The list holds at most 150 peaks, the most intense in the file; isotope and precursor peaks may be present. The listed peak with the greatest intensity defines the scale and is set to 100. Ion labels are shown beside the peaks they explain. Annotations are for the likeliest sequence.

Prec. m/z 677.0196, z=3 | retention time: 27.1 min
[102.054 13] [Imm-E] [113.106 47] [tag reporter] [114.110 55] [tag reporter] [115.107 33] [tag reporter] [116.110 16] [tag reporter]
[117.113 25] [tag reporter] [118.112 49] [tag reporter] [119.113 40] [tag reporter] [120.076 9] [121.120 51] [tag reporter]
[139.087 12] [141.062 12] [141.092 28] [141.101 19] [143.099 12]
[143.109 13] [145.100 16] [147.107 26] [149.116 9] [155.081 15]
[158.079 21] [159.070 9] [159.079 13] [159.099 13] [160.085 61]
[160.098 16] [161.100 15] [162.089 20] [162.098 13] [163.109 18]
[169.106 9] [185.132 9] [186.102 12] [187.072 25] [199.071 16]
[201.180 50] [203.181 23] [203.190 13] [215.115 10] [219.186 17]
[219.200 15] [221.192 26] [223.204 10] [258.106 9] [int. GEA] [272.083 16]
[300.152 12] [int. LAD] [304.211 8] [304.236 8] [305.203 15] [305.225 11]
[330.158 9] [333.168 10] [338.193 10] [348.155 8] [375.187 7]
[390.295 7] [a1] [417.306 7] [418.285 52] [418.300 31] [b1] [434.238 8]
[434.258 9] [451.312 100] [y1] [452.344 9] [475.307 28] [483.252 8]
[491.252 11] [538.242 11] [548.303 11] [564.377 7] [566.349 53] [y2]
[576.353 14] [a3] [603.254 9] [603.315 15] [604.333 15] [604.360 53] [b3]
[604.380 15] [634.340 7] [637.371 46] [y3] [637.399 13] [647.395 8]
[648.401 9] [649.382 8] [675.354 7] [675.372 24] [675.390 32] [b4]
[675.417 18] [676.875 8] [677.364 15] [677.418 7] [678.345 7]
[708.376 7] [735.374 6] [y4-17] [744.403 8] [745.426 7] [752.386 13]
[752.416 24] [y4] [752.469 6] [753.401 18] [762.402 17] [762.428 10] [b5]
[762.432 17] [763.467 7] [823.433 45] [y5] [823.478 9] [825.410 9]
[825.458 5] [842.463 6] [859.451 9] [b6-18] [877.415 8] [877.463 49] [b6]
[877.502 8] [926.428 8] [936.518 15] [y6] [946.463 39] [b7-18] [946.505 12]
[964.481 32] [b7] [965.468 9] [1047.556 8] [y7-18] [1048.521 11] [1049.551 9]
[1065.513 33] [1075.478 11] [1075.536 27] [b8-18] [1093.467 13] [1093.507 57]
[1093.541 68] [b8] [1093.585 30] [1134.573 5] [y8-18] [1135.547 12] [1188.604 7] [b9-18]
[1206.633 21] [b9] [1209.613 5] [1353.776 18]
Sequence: (itraq8)-LGEASDSELADADK(itraq8)
Confidence in the match: 99%
Theoretical neutral mass: 2028.0473 Da
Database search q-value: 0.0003
Observed mass: 2028.037 Da

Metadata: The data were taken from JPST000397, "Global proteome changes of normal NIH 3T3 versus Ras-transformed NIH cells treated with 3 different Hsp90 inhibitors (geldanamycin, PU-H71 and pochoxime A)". Sample species: Mus musculus. Conditions of this sample: material: cultured fibroblast cells; time: 24 h treatment; medium: DMEM with 10% fetal bovine serum; mixed in run: normal NIH-3T3 and Ras-transformed NIH-3T3 cells treated with vehicle (DMSO), geldanamycin, PU-H71 or pochoxime A. The peptides result from digestion with trypsin. Instrument | TripleTOF 5600.